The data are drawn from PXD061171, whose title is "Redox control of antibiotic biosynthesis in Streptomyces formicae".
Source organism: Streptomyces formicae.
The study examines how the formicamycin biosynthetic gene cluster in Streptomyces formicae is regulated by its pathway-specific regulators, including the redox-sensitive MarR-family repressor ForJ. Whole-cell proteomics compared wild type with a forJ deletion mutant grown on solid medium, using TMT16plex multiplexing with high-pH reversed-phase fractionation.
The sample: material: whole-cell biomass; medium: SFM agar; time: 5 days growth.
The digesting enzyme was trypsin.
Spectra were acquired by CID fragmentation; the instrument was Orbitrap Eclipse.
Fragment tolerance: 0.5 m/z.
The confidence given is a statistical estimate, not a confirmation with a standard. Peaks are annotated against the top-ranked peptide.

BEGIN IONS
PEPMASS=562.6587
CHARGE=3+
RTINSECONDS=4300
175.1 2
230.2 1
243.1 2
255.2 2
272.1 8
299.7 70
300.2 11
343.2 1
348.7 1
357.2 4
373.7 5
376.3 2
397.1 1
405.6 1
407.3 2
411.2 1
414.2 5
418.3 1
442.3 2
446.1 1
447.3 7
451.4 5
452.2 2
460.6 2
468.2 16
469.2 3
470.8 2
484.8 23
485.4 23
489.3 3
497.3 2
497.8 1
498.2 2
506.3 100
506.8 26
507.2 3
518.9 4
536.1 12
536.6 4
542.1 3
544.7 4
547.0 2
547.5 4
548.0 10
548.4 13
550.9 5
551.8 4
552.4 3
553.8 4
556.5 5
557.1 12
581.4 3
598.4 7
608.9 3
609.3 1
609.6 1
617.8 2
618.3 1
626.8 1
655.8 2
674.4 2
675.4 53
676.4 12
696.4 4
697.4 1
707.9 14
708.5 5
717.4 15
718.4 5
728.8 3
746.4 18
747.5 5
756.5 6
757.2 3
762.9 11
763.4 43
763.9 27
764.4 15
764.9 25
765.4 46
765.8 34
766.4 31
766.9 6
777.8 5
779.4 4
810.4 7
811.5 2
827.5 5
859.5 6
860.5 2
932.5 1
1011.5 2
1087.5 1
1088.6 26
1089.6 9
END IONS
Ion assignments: 272.1: y2, 299.7: y5^2, 357.2: y6^2, 376.3: b1, 447.3: b2, 468.2: y4-17, 469.2: y4-17 iso1, 485.4: y4, 506.3: y9^2, 536.1: b8-18^2, 557.1: precursor-18^3, 581.4: y5-17, 598.4: y5, 675.4: b4, 676.4: b4 iso1, 707.9: b11^2, 746.4: b5, 747.5: b5 iso1, 756.5: b12^2, 827.5: y7, 859.5: b6, 860.5: b6 iso1, 1011.5: y9, 1088.6: b8, 1089.6: b8 iso1
Proposed peptide: [TMTpro]-AALDALNDIGRPR
Confidence: 99%
Precursor mass error: -0.1 ppm
Share of listed intensity explained: 47%
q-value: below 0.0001
Protein: Bifunctional protein PyrR (pyrR, A0ABY3WMX6)
Taxon: Streptomyces formicae
Measured neutral mass: 1684.954 Da
Residues whose order the peaks leave open: L3-D4, G10-R11